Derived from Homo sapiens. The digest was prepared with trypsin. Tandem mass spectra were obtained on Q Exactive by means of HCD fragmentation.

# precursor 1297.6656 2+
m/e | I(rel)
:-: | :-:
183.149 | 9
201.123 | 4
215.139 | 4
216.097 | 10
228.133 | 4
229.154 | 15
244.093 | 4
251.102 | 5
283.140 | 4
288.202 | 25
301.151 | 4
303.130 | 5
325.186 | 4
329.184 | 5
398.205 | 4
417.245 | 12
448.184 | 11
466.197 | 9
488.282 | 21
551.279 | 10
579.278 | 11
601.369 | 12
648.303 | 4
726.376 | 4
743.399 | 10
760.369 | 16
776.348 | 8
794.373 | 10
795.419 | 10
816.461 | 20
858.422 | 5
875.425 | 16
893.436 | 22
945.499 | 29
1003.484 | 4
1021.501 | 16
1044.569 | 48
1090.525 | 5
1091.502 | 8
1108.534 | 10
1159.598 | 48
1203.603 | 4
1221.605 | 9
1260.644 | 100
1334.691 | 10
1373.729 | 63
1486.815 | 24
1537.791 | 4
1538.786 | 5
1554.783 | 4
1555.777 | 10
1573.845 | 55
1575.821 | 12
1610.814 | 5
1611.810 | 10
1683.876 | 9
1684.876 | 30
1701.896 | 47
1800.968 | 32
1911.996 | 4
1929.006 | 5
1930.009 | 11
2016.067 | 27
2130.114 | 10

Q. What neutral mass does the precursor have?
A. The value is 2593.317 Da, the product of (m/z − 1.00728) and 2.

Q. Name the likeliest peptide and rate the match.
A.
1) YSSQLSQVQSLITN[Deamidated]VESQLAEIR	99%

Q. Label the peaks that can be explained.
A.
internal LS: 201.123
internal IT: 215.139
internal SQ: 216.097
internal QV: 228.133
b2: 251.102
y2: 288.202
internal SSQ: 303.130
internal SQL: 329.184
y3: 417.245
b4-H2O: 448.184
b4: 466.197
y4: 488.282
a5: 551.279
b5: 579.278
y5: 601.369
b6-H2O: 648.303
b7-H2O: 776.348
b7: 794.373
y7: 816.461
b8-H2O: 875.425
b8: 893.436
y8: 945.499
b9-H2O: 1003.484
b9: 1021.501
y9: 1044.569
b10-H2O: 1090.525
b10-NH3: 1091.502
b10: 1108.534
y10: 1159.598
b11-H2O: 1203.603
b11: 1221.605
y11: 1260.644
b12: 1334.691
y12: 1373.729
y13: 1486.815
y14: 1573.845
y15-H2O: 1683.876
y15-NH3: 1684.876
y15: 1701.896
y16: 1800.968
y17-NH3: 1911.996
y17: 1929.006
y17 M+1: 1930.009
y18: 2016.067